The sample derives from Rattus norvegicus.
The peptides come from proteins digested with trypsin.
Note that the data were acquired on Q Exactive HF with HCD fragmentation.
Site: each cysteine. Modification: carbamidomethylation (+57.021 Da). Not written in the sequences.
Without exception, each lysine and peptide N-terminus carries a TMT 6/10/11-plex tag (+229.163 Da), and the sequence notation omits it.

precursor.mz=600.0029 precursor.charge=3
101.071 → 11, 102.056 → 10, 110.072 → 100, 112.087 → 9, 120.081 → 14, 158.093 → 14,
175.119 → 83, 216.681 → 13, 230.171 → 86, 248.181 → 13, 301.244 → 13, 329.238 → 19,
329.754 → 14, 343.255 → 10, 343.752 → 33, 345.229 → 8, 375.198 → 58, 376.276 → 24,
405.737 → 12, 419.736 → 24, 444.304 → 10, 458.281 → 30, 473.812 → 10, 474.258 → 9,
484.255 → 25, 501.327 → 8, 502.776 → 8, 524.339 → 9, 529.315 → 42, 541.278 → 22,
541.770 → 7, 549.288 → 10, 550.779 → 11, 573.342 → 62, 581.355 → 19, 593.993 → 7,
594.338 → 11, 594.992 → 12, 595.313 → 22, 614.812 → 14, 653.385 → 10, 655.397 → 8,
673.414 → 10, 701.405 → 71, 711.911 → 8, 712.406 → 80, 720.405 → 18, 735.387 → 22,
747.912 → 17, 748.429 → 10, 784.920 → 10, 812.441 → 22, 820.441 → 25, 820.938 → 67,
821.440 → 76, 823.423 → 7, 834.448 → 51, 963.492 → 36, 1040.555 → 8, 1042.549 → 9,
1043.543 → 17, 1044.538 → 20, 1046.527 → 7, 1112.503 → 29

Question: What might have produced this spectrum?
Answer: VKPYTNFDAER, 99%

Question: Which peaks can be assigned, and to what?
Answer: intact tag 230.171 | y1 175.119 | b8++ 712.406 | y3 375.198 | b2++ 343.752 | y9 1112.503 | y10++ 735.387 | b10++ 812.441 | b1 329.238 | b6++ 581.355 | b9++ 747.912 | y1-NH3 158.093 | immonium F 120.081 | a1 301.244 | b4++ 473.812 | immonium E 102.056 | immonium R-NH3 112.087 | b5++ 524.339 | parent-H2O+++ 593.993